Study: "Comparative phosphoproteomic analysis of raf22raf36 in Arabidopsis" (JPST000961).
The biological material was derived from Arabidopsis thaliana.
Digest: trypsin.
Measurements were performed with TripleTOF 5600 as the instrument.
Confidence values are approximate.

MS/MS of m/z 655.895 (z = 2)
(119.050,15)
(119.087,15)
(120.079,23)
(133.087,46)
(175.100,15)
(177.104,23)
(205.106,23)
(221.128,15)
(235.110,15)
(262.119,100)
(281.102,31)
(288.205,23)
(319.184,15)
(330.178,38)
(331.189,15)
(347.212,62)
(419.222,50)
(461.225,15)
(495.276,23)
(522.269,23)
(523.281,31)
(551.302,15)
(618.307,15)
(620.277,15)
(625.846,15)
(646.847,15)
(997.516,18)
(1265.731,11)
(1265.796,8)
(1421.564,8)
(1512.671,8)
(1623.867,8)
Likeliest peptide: no confident match